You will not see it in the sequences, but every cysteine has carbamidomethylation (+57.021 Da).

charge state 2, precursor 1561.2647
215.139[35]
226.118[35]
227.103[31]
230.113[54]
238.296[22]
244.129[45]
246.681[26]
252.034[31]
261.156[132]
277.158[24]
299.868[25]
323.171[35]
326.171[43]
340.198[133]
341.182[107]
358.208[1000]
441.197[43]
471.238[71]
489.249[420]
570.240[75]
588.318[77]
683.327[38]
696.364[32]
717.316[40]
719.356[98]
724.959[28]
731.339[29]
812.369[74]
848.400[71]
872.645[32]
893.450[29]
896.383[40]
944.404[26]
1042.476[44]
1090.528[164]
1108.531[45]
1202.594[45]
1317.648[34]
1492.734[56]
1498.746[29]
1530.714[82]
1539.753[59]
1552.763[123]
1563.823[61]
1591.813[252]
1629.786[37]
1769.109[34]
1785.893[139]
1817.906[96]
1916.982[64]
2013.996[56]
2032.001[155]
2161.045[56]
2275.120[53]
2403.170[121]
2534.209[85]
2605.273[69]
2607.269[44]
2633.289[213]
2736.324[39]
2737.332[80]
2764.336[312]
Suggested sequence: TLYETQCLVLDRVPEVDEIEMVMPNK, 99%
Theoretical neutral mass: 3120.5181 Da | Matched intensity: 86% | Backbone bonds with an ion: 16 of 25 | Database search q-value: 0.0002 | Source protein: Uricase (uox, A0A671YRD6) | Residues: 233-258 | Species: Sparus aurata | Measured neutral mass: 3120.515 Da | Residues the ladder does not order: T1-L2, Y3-C7, L8-V9, L10-D11, P14-E15, N25-K26
Matched peaks: y3 = 358.208, y4 = 489.249, b23 = 2764.336, b13 = 1591.813, b22 = 2633.289, y9 = 1090.528, b17 = 2032.001, y15 = 1785.893, y3-H2O = 340.198, y2 = 261.156, prec-NH3++ = 1552.763, b20 = 2403.170, y3-NH3 = 341.182, y6 = 719.356, b15 = 1817.906, b21 = 2534.209, y13 = 1530.714, a23 iso1 = 2737.332, y5 = 588.318, internal-PEVDE = 570.240, y4-H2O = 471.238, y7 = 848.400, a22 = 2605.273, b16 = 1916.982, a13 = 1563.823, b12 = 1492.734, b18 = 2161.045, y17 = 2013.996, internal-TQ = 230.113, b9 = 1108.531, y2-NH3 = 244.129, internal-PEVD = 441.197, internal-VPE = 326.171, b7 = 896.383, a23 = 2736.324, internal-PEVDEI = 683.327, y14 = 1629.786, b2 = 215.139, internal-PE = 227.103, y15++ = 893.450

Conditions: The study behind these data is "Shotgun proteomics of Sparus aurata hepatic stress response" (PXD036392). Sample source (organism): Sparus aurata. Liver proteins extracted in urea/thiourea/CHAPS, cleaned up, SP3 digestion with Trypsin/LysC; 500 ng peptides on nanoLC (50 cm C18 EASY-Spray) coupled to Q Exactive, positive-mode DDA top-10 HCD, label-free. Conditions of this sample: material: liver; trial: net handling; time: 45 days. Cleaved with trypsin. Analysis was carried out on Q Exactive.